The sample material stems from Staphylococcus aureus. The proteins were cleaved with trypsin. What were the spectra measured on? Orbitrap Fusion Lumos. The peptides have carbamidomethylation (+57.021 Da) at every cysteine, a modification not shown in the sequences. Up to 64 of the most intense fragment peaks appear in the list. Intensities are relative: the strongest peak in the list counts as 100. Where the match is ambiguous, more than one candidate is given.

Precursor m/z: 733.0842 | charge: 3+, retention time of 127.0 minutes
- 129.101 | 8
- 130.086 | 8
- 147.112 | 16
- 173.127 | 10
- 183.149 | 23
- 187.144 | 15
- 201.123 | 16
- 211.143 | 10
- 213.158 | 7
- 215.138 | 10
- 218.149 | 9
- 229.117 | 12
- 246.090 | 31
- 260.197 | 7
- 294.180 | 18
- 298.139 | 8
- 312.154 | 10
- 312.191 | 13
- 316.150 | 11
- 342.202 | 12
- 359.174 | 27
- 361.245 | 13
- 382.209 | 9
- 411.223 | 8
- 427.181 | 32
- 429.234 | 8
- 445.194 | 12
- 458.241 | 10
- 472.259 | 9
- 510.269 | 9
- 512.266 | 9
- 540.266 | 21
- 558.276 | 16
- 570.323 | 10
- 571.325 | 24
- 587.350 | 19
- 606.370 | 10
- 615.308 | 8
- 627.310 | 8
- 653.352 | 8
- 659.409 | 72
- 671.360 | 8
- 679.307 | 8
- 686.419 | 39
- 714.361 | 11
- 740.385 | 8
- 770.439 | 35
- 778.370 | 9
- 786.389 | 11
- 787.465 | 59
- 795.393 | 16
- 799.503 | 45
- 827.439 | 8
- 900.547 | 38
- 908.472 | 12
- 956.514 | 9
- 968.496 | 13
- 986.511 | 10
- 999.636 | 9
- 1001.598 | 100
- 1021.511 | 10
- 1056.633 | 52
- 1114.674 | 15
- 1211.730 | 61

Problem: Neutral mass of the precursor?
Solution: M = (m/z − 1.00728) × 3 = 2196.231 Da.

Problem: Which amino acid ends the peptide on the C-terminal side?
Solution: Lysine, symbol K.

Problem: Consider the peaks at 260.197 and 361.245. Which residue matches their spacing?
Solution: For a gap of 101.048, the match is threonine (T), with residue mass 101.048.

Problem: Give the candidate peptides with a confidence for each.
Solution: ESLDLIDLSPITIQGQLTIK [0.99]

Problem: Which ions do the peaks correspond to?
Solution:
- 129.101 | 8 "y1-H2O"
- 130.086 | 8 "y1-NH3"
- 147.112 | 16 "y1"
- 173.127 | 10 "internal-SL-CO"
- 183.149 | 23 "internal-PI-CO"
- 187.144 | 15 "internal-IT-CO"
- 201.123 | 16 "internal-SL"
- 211.143 | 10 "internal-PI"
- 213.158 | 7 "n/a"
- 215.138 | 10 "internal-IT"
- 218.149 | 9 "n/a"
- 229.117 | 12 "internal-LD"
- 246.090 | 31 "n/a"
- 260.197 | 7 "y2"
- 294.180 | 18 "internal-PIT-H2O"
- 298.139 | 8 "internal-SLD-H2O"
- 312.154 | 10 "b3-H2O"
- 312.191 | 13 "internal-PIT"
- 316.150 | 11 "internal-SLD"
- 342.202 | 12 "internal-LDL"
- 359.174 | 27 "n/a"
- 361.245 | 13 "y3"
- 382.209 | 9 "n/a"
- 411.223 | 8 "n/a"
- 427.181 | 32 "b4-H2O"
- 429.234 | 8 "internal-SLDL"
- 445.194 | 12 "b4"
- 458.241 | 10 "n/a"
- 472.259 | 9 "n/a"
- 510.269 | 9 "n/a"
- 512.266 | 9 "n/a"
- 540.266 | 21 "b5-H2O"
- 558.276 | 16 "b5"
- 570.323 | 10 "n/a"
- 571.325 | 24 "n/a"
- 587.350 | 19 "n/a"
- 606.370 | 10 "y11(2+)"
- 615.308 | 8 "n/a"
- 627.310 | 8 "n/a"
- 653.352 | 8 "b6-H2O"
- 659.409 | 72 "y6"
- 671.360 | 8 "b6"
- 679.307 | 8 "n/a"
- 686.419 | 39 "n/a"
- 714.361 | 11 "n/a"
- 740.385 | 8 "n/a"
- 770.439 | 35 "y7-NH3"
- 778.370 | 9 "n/a"
- 786.389 | 11 "b7"
- 787.465 | 59 "y7"
- 795.393 | 16 "n/a"
- 799.503 | 45 "n/a"
- 827.439 | 8 "n/a"
- 900.547 | 38 "y8"
- 908.472 | 12 "n/a"
- 956.514 | 9 "n/a"
- 968.496 | 13 "b9-H2O"
- 986.511 | 10 "b9"
- 999.636 | 9 "n/a"
- 1001.598 | 100 "y9"
- 1021.511 | 10 "n/a"
- 1056.633 | 52 "n/a"
- 1114.674 | 15 "y10"
- 1211.730 | 61 "y11"

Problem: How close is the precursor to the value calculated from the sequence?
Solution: From the calculated m/z, 733.0824, an error of +2.5 ppm follows.

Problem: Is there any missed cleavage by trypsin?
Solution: Missed sites: 0.